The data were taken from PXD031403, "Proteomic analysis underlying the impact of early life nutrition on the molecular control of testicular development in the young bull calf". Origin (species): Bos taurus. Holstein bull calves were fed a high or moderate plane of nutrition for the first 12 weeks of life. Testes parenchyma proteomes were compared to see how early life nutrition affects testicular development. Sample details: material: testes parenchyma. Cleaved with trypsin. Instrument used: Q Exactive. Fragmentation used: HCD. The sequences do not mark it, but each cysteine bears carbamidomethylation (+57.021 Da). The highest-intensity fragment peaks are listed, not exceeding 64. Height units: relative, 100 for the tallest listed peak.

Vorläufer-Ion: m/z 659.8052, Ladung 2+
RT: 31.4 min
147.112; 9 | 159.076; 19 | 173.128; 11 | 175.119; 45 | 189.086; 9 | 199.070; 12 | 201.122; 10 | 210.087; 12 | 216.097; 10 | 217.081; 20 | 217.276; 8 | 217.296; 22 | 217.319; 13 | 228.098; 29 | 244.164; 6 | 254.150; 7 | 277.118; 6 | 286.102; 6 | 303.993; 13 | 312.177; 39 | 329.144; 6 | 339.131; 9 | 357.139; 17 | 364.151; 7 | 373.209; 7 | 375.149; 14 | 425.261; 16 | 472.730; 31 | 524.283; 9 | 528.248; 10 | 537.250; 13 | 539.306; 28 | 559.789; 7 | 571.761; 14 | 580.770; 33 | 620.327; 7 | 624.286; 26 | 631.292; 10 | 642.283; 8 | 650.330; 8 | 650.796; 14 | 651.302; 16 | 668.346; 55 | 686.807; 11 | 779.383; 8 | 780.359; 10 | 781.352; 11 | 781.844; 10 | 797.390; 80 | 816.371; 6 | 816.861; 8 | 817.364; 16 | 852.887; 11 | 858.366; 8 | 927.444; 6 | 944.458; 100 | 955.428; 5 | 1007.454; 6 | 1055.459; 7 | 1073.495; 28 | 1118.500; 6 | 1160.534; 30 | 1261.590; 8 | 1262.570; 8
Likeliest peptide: ASSEFEENLHR
Est. probability: 99%
PTMs: none
Calculated mass: 1317.5949 Da
Mass error: +0.7 ppm
Bonds covered: 10 of 10
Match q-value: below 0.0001
Source protein: Endoplasmic reticulum resident protein 27 (ERP27, Q32L47)
Observed mass: 1317.596 Da
Fragment ions: 159.076 [b2]; 175.119 [y1]; 189.086 [internal-SE-CO]; 199.070 [internal-SE-H2O]; 217.081 [internal-SE]; 228.098 [b3-H2O]; 277.118 [internal-EF]; 312.177 [y2]; 357.139 [b4-H2O]; 364.151 [internal-SEF]; 375.149 [b4]; 425.261 [y3]; 472.730 [y7++]; 528.248 [y8-H2O++]; 537.250 [y8++]; 539.306 [y4]; 571.761 [y9-H2O++]; 580.770 [y9++]; 624.286 [y10++]; 650.330 [y5-H2O]; 650.796 [precursor-H2O++]; 651.302 [precursor-H2O++ isotope]; 668.346 [y5]; 779.383 [y6-H2O]; 780.359 [y6-NH3]; 797.390 [y6]; 927.444 [y7-NH3]; 944.458 [y7]; 1073.495 [y8]; 1160.534 [y9]